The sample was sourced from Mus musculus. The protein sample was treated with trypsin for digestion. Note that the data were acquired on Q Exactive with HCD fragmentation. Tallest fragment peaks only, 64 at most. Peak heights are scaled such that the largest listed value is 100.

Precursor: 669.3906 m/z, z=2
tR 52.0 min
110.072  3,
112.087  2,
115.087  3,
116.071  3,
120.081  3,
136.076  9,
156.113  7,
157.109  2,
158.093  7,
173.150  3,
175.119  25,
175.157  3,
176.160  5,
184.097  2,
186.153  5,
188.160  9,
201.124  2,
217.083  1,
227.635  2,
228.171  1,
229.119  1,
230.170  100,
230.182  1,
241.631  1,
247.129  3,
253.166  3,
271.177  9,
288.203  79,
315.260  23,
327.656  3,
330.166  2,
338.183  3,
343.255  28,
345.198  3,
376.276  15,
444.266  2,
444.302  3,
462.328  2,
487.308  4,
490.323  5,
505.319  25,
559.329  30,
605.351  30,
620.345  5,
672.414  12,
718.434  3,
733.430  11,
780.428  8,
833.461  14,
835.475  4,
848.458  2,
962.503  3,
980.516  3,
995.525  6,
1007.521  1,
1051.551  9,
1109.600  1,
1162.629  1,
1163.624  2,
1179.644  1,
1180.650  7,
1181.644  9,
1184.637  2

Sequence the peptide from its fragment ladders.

The precursor ion at m/z 669.3906 carries charge 2+, so its neutral mass is 1336.767 Da.

We read the y series from the C-terminus, starting from water plus a proton (19.018):
y1 376.276: +357.258 = K(+229.16)
y2 505.319: +129.043 = E
y3 620.345: +115.026 = D
y4 733.430: +113.085 = L/I
y5 848.458: +115.028 = D
y6 995.525: +147.067 = F
Remainder from the last y ion to MH+: 342.25 = L/I with the terminal +229.16

b ladder, starting at 1.007 for a proton, read from the N-terminus:
b1 343.255: +342.248 = L/I with the terminal +229.16
b2 490.323: +147.068 = F
b3 605.351: +115.028 = D
b4 718.434: +113.083 = L/I
b5 833.461: +115.027 = D
b6 962.503: +129.042 = E
The gap from the last b ion to the whole peptide (MH+, less water) is 357.26, which corresponds to K(+229.16)

Match: (tmt)-LFDLDEK(tmt), calculated mass 1336.764 Da. The steps do not tell L from I, so the letters chosen there are not shown by the ladders.

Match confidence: high, 99%
Ions assigned: 120.081 is immonium F; 230.170 is intact tag; 315.260 is a1; 343.255 is b1; 376.276 is y1; 462.328 is a2; 487.308 is y2-H2O; 490.323 is b2; 505.319 is y2; 605.351 is b3; 620.345 is y3; 718.434 is b4; 733.430 is y4; 833.461 is b5; 848.458 is y5; 962.503 is b6; 995.525 is y6
Probable co-eluting peptide: (tmt)-ITDLYTDLR/2 at m/z 669.88, with 175.119 is y1; 288.203 is y2; 444.302 is b2; 559.329 is b3; 672.414 is b4; 780.428 is y6; 835.475 is b5; 1051.551 is b7